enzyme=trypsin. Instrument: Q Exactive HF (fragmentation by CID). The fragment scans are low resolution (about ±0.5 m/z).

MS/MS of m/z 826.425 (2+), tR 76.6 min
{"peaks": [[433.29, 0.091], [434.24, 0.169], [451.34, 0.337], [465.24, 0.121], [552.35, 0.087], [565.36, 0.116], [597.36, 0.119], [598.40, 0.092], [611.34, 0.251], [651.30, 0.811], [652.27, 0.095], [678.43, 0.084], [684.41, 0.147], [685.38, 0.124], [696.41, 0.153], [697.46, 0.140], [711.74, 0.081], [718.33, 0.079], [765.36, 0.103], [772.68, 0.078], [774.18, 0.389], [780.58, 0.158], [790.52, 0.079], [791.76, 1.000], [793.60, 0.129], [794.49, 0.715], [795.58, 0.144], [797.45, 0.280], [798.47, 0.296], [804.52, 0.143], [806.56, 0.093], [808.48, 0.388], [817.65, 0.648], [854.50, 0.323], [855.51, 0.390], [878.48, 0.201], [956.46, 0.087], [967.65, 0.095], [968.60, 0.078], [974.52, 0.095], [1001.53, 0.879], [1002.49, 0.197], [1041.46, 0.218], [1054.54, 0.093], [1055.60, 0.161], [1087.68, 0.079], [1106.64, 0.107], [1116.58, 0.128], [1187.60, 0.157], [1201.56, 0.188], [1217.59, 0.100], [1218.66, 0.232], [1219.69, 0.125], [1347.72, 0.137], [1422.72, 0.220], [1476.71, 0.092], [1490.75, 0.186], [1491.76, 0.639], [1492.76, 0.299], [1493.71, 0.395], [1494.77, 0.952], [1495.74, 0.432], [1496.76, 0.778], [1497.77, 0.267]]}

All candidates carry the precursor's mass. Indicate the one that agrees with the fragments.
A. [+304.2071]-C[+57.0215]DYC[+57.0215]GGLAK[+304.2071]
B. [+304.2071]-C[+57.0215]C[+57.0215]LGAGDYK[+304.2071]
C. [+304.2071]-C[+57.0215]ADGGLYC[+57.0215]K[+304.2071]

Option C.

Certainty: 99%
Fragment ions:
1001.53: y6
651.30: b3
817.65: prec-H2O++
451.34: y1
611.34: y2
1041.46: b7
878.48: b6
1002.49: y6 M+1
1201.56: b8
434.24: y1-NH3
1187.60: y8
1116.58: y7
465.24: b1
765.36: b5
652.27: b3 M+1
433.29: y1-H2O